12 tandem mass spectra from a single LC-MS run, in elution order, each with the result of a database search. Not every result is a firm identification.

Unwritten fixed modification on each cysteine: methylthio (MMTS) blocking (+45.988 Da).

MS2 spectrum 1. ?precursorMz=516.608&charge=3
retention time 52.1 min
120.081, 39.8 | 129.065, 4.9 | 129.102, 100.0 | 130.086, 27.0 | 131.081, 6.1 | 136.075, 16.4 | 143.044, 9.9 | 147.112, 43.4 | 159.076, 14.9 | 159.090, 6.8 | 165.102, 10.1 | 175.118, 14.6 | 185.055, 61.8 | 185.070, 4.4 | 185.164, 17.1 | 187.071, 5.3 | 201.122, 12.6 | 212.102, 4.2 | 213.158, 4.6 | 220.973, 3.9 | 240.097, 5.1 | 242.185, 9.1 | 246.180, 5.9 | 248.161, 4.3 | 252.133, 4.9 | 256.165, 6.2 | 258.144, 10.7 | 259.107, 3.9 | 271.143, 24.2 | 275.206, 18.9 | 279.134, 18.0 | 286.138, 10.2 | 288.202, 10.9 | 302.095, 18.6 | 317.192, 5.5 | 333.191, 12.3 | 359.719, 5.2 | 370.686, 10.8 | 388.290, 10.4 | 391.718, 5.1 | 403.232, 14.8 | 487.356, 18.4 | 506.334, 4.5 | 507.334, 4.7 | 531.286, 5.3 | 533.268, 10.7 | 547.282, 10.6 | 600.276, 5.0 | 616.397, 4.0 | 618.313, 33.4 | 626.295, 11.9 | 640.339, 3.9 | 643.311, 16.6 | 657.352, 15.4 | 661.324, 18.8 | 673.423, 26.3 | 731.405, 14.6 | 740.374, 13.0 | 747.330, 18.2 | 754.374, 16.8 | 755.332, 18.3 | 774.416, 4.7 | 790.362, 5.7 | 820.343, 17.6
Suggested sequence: SN(-17.03)GTKFEQGEVIKK
How sure: medium, 70%
Precursor neutral mass: 1546.802 Da
Fragment assignments: 129.102 = y1-H2O+, 185.055 = b2+, 147.112 = y1+, 120.081 = immonium F, 130.086 = y1-NH3+, 673.423 = y6+, 275.206 = y2+, 487.356 = y4+, 747.330 = b7+, 533.268 = internal-KFEQ, 388.290 = y3+, 286.138 = internal-GEV, 600.276 = b6-H2O+, 616.397 = y5+

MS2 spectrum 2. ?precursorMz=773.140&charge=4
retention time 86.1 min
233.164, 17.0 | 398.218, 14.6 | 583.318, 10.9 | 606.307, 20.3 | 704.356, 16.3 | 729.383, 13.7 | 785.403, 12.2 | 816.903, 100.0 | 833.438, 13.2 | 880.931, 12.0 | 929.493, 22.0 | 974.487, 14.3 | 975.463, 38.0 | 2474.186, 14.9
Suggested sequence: IFHQHGIHSATVQPEFVSGDVNEDIRR isolated at M+1
How sure: low, 60%
Precursor neutral mass: 3088.531 Da (M+1 peak)
Fragment assignments: 816.903 = y14++, 606.307 = b11-H2O++, 233.164 = a2+, 398.218 = b3+, 833.438 = b7+, 785.403 = y6-NH3+, 880.931 = y15++

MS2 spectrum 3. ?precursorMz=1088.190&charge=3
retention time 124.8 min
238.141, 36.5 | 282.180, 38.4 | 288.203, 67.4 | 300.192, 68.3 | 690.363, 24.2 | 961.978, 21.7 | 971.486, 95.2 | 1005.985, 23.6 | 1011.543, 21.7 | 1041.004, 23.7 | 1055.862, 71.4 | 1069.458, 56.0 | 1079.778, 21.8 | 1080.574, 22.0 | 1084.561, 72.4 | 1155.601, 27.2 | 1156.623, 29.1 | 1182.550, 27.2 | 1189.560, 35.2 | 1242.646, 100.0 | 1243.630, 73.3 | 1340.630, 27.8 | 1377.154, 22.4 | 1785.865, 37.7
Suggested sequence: VLSLSSSLHSSPNNSGFAHSALGNLSNES(+79.97)LR
How sure: low, 55%
Other contenders: VLSLSSSLHSSPNNSGFAHSALGNLS(+79.97)NESLR [very low, 35%]
Protein match: Arrestin-related trafficking adapter 3 (ALY2, P47029); Location: 801-831; Organism: Saccharomyces cerevisiae; Precursor neutral mass: 3261.548 Da
Fragment assignments (top candidate): 1242.646 = y12-H3PO4+, 971.486 = y9-H3PO4+, 1084.561 = y10-H3PO4+, 300.192 = b3+, 288.203 = y2+, 1069.458 = y9+, 282.180 = b3-H2O+, 1785.865 = b18+, 1189.560 = y23-H3PO4++, 1340.630 = y12+, 1182.550 = y10+, 1155.601 = y11-H3PO4+, 690.363 = y13-H3PO4++, 1041.004 = b21++, 1080.574 = b11-H2O+, 961.978 = b19++, 1011.543 = b10+

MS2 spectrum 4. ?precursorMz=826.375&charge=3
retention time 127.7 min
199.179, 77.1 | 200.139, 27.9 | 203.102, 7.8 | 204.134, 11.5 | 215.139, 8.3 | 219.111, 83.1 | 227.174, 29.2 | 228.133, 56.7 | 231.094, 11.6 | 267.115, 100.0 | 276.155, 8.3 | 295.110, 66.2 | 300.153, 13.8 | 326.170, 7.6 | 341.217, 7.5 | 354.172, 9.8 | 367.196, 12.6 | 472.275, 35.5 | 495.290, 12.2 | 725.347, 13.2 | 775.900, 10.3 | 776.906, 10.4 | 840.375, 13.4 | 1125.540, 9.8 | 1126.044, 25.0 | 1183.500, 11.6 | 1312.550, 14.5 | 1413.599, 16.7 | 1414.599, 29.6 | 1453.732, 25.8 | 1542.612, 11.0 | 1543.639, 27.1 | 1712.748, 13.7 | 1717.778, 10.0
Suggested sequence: YMINIEGIETEDDLDDDKYGK isolated at M+1
How sure: high, 98%
Theoretical neutral mass: 2475.0999 Da; Protein match: Transmembrane 9 superfamily member 3 (TMN3, P40071); Location: 328-348; Organism: Saccharomyces cerevisiae; Precursor neutral mass: 2476.103 Da (M+1 peak)
Fragment assignments: 267.115 = a2+, 295.110 = b2+, 1414.599 = y12+ M+1, 1413.599 = y12+, 1312.550 = y11+, 300.153 = internal-IEG, 1712.748 = y15+, 840.375 = y7+, 725.347 = y6+, 367.196 = y3+, 495.290 = y4+, 1183.500 = y10+, 204.134 = y2+, 354.172 = y6-H2O++, 341.217 = internal-INI

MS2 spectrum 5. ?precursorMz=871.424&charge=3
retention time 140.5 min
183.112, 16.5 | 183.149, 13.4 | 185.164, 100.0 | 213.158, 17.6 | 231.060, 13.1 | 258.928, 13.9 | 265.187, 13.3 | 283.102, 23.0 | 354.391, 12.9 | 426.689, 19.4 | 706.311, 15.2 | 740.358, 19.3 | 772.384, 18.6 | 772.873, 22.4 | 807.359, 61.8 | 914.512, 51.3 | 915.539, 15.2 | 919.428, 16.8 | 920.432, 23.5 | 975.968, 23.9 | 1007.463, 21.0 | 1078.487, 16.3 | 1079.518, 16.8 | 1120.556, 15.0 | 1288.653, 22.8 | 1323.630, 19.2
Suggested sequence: IHQSHLVVPYCPIASITGTGSNDR isolated at M+1
How sure: fairly high, 90%
Theoretical neutral mass: 2610.2683 Da; Protein match: Nucleoporin POM152 (POM152, P39685); Location: 368-391; Organism: Saccharomyces cerevisiae; Precursor neutral mass: 2611.250 Da (M+1 peak)
Fragment assignments: 807.359 = y8+, 914.512 = b8+, 920.432 = y9+, 1288.653 = y13+, 1007.463 = y10+, 1323.630 = b11+, 706.311 = y7+

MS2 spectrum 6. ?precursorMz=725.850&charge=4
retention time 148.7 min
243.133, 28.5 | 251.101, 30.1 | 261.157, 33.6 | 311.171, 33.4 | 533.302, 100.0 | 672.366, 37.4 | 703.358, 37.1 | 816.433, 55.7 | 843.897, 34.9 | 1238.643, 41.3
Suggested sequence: SRDSLLGHFEGDSGIDYSFLELNEAK isolated at M+1
How sure: low, 60%
Precursor neutral mass: 2899.371 Da (M+1 peak)
Fragment assignments: 816.433 = y7+, 672.366 = b6+, 703.358 = y6+, 843.897 = b16++

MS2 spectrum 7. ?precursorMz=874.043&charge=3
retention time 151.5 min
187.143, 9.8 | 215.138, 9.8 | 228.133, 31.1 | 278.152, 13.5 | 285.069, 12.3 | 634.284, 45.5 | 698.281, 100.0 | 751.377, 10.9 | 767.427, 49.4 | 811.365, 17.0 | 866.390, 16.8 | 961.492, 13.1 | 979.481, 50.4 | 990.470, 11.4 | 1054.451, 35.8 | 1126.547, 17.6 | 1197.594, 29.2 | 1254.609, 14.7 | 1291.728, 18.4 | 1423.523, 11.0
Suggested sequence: VAAN(+0.98)GHTVDIFAGCYDQIGM(+15.99)SEMK
How sure: medium, 75%
Other contenders: VAAN(+0.98)GHTVDIFAGCYDQIGMSEM(+15.99)K [very low, 5%]
Precursor neutral mass: 2619.107 Da
Fragment assignments (top candidate): 698.281 = y6+, 979.481 = b10+, 634.284 = b7-H2O+, 1054.451 = y9+, 1197.594 = b12+, 1126.547 = b11+, 811.365 = y7+, 866.390 = b9+, 1254.609 = b13+, 278.152 = y2+, 1423.523 = y12+, 751.377 = b8+

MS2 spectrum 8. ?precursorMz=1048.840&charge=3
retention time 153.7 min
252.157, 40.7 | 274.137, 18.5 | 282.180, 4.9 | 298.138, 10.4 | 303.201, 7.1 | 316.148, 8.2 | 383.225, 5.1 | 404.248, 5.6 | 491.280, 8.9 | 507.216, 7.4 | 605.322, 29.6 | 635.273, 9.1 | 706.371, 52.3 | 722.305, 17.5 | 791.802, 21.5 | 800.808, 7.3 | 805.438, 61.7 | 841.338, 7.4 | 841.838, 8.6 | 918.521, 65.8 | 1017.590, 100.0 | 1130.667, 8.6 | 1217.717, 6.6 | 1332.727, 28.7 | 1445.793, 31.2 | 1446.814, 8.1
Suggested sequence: FTGSNQSN(+0.98)GSM(+15.99)QDQTVLDSIVIVTNSTGVK
How sure: medium, 75%
Other contenders: FTGSNQSNGSM(+15.99)QDQTVLDSIVIVTNSTGVK isolated at M+1 [very low, 5%]
Precursor neutral mass: 3143.498 Da
Fragment assignments (top candidate): 1017.590 = y10+, 918.521 = y9+, 805.438 = y8+, 706.371 = y7+, 605.322 = y6+, 1332.727 = y13+, 722.305 = b7+, 298.138 = internal-LDS-H2O, 635.273 = b6+, 491.280 = y5+, 1130.667 = y11+, 316.148 = internal-LDS, 507.216 = b5+, 303.201 = y3+, 1217.717 = y12+, 404.248 = y4+

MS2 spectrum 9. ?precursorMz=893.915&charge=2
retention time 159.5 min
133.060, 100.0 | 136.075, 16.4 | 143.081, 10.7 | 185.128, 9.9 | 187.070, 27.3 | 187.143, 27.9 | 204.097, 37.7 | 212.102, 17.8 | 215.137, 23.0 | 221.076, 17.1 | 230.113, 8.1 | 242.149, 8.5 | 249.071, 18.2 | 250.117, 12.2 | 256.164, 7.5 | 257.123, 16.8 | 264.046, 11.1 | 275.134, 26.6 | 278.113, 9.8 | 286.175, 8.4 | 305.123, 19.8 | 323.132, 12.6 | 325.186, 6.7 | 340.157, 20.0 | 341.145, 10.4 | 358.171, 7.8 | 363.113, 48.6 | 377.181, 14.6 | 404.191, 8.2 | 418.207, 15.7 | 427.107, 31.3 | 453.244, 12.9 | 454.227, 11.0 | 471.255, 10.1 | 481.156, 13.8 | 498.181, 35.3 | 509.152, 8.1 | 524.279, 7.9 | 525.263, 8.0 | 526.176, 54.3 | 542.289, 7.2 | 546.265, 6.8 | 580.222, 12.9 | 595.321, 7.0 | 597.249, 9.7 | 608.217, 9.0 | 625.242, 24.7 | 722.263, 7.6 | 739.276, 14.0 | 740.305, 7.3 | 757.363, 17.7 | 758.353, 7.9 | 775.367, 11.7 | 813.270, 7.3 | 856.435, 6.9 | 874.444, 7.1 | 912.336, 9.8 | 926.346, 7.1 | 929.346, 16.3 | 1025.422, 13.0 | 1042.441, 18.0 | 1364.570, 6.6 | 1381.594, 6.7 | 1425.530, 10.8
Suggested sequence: VCNYVNW(+3.99)IQQTIAAN
How sure: fairly high, 90%
Theoretical neutral mass: 1785.8178 Da; Protein match: Trypsin (P00761); Location: 217-231; Organism: Sus scrofa; Precursor neutral mass: 1785.815 Da
Fragment assignments: 133.060 = y1+, 526.176 = b4+, 363.113 = b3+, 204.097 = y2+, 498.181 = a4+, 427.107 = internal-CNY, 187.143 = internal-TI-CO, 187.070 = y2-NH3+, 275.134 = y3+, 625.242 = b5+, 215.137 = internal-TI, 340.157 = internal-QQT-H2O, 305.123 = internal-NW(+3.99), 249.071 = b2+, 1042.441 = b8+, 212.102 = internal-QT-H2O, 221.076 = a2+, 257.123 = y3-H2O+, 136.075 = immonium Y, 418.207 = internal-NW(+3.99)I, 377.181 = internal-NYV, 1025.422 = b8-NH3+, 250.117 = internal-NY-CO, 264.046 = internal-CN, 143.081 = internal-AA, 471.255 = y5-H2O+, 185.128 = internal-IA, 912.336 = b7-NH3+, 278.113 = internal-NY, 597.249 = a5+, 608.217 = b5-NH3+, 242.149 = internal-IQ, 286.175 = internal-TIA, 404.191 = internal-VNW(+3.99), 230.113 = internal-QT, 509.152 = b4-NH3+, 358.171 = internal-QQT, 722.263 = b6-NH3+, 256.164 = internal-IAA, 546.265 = internal-NW(+3.99)IQ, 1381.594 = b11-H2O+

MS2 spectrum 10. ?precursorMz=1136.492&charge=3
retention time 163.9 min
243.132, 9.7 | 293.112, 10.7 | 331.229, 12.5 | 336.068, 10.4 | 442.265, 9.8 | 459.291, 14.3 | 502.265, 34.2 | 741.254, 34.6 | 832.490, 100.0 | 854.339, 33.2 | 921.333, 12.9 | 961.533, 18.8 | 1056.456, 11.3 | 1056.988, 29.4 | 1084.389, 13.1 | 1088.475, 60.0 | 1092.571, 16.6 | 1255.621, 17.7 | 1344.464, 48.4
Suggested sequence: CADYELLEFTPPSGM(+15.99)TCGQYMEPYLQLAK isolated at M+1
How sure: fairly high, 90%
Theoretical neutral mass: 3405.4446 Da; Protein match: Pleiotropic ABC efflux transporter of multiple drugs (PDR5, P33302); Location: 1411-1439; Organism: Saccharomyces cerevisiae; Precursor neutral mass: 3406.454 Da (M+1 peak)
Fragment assignments: 832.490 = y7+, 1088.475 = y19++, 741.254 = b6+, 502.265 = internal-PYLQ, 854.339 = b7+, 961.533 = y8+, 1255.621 = y10+, 1092.571 = y9+, 459.291 = y4+, 331.229 = y3+, 293.112 = internal-YE, 336.068 = b3+, 442.265 = y4-NH3+, 243.132 = internal-EL

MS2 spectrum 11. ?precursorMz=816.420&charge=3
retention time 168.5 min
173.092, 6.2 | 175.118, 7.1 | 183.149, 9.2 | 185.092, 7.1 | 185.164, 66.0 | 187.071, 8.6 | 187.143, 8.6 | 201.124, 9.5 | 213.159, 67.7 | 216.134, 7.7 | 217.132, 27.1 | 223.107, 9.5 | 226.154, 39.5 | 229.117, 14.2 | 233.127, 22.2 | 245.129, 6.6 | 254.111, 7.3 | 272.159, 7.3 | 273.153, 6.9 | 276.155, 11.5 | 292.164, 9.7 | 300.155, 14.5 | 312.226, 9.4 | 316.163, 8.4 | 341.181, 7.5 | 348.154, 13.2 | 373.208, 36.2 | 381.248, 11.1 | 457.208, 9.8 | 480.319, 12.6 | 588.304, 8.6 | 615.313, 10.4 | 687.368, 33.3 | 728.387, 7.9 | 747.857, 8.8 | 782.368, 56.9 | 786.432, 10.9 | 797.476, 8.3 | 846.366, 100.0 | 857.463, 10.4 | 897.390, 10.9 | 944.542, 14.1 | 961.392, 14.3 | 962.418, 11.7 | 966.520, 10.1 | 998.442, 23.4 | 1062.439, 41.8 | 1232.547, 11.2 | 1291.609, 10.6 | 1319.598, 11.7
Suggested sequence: VLVSVVEAFIASGITDPYEM(+15.99)YK
How sure: fairly high, 90%
Theoretical neutral mass: 2446.2342 Da; Protein match: Fatty acid synthase subunit alpha (FAS2, P19097); Location: 1215-1236; Organism: Saccharomyces cerevisiae; Precursor neutral mass: 2446.238 Da; Cleavage: one end was not made by the enzyme
Fragment assignments: 846.366 = y6+, 213.159 = b2+, 185.164 = a2+, 782.368 = y6-CH4SO+, 1062.439 = y8+, 998.442 = y8-CH4SO+, 300.155 = internal-VEA, 961.392 = y7+, 229.117 = internal-VE, 944.542 = b9+, 348.154 = internal-EAF, 480.319 = b5-H2O+, 1232.547 = y10+, 381.248 = b4-H2O+, 897.390 = y7-CH4SO+, 457.208 = y3+, 292.164 = y2-H2O+, 201.124 = internal-VE-CO, 312.226 = b3+, 797.476 = b8+, 272.159 = internal-IAS

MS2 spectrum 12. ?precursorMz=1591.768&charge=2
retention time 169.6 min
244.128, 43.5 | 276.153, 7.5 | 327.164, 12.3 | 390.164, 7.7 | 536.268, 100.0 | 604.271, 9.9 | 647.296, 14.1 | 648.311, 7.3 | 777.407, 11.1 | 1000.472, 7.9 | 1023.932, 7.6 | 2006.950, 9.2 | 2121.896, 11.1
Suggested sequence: TAALPTQNYVDSIDNFLDDFYLQPYEK isolated at M+2
How sure: low, 55%
Precursor neutral mass: 3181.521 Da (M+2 peak)
Fragment assignments: 536.268 = y4+, 244.128 = b3+, 647.296 = y5-NH3+, 327.164 = internal-PTQ, 777.407 = y6+, 604.271 = internal-PTQNY, 2006.950 = y16+, 390.164 = internal-PYE, 276.153 = y2+

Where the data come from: The sample was taken from Saccharomyces cerevisiae. Conditions of this sample: material: whole cell lysate, affinity pulldown eluate; medium: YPD; time: mid-exponential phase. Protein cleavage by trypsin. Mass spectrometer: Q Exactive.